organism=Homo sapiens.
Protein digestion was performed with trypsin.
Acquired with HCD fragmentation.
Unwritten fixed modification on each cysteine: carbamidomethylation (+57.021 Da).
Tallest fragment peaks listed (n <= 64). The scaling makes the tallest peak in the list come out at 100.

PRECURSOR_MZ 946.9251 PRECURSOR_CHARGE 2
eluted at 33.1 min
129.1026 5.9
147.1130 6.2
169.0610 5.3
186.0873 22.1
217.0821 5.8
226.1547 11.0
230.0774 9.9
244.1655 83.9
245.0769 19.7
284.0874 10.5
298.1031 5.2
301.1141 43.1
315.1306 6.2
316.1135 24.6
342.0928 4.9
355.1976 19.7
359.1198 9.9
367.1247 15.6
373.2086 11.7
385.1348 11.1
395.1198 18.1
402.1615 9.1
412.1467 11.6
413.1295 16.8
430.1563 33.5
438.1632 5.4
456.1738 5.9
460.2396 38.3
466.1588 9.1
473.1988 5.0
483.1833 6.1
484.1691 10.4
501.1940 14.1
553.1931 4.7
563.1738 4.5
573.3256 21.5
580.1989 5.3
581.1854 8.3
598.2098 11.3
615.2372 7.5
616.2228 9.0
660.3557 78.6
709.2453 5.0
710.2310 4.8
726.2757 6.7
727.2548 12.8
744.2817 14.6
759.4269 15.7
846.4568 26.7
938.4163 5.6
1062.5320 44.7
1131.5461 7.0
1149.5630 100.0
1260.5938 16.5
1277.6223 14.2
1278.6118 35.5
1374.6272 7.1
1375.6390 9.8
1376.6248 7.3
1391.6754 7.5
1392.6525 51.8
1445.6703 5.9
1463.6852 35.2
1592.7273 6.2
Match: ANDEAN[Deamidated]QSDTSVSLSEPK (likely, 70%); ANDEANQ[Deamidated]SDTSVSLSEPK (long shot, 25%)
Organism: Homo sapiens | Observed mass: 1891.836 Da
Annotation (best match):
129.1026 5.9 y1-H2O
147.1130 6.2 y1
169.0610 5.3 b2-NH3
186.0873 22.1 b2
217.0821 5.8 internal DT
226.1547 11.0 y2-H2O
230.0774 9.9 internal ND
244.1655 83.9 y2
245.0769 19.7 internal DE
284.0874 10.5 b3-NH3
298.1031 5.2 internal DEA-H2O
301.1141 43.1 b3
315.1306 6.2 internal AN[Deamidated]Q
316.1135 24.6 internal DEA
342.0928 4.9 ?
355.1976 19.7 y3-H2O
359.1198 9.9 internal NDE
367.1247 15.6 ?
373.2086 11.7 y3
385.1348 11.1 ?
395.1198 18.1 ?
402.1615 9.1 a4
412.1467 11.6 b4-H2O
413.1295 16.8 b4-NH3
430.1563 33.5 b4
438.1632 5.4 ?
456.1738 5.9 ?
460.2396 38.3 y4
466.1588 9.1 ?
473.1988 5.0 a5
483.1833 6.1 b5-H2O
484.1691 10.4 b5-NH3
501.1940 14.1 b5
553.1931 4.7 ?
563.1738 4.5 ?
573.3256 21.5 y5
580.1989 5.3 ?
581.1854 8.3 ?
598.2098 11.3 b6-H2O
615.2372 7.5 ?
616.2228 9.0 b6
660.3557 78.6 y6
709.2453 5.0 ?
710.2310 4.8 ?
726.2757 6.7 b7-H2O
727.2548 12.8 b7-NH3
744.2817 14.6 b7
759.4269 15.7 y7
846.4568 26.7 y8
938.4163 5.6 prec-NH3(2+)
1062.5320 44.7 y10
1131.5461 7.0 y11-H2O
1149.5630 100.0 y11
1260.5938 16.5 y12-NH3
1277.6223 14.2 y12
1278.6118 35.5 ?
1374.6272 7.1 y13-H2O
1375.6390 9.8 y13-H2O iso1
1376.6248 7.3 ?
1391.6754 7.5 ?
1392.6525 51.8 y13
1445.6703 5.9 y14-H2O
1463.6852 35.2 y14
1592.7273 6.2 y15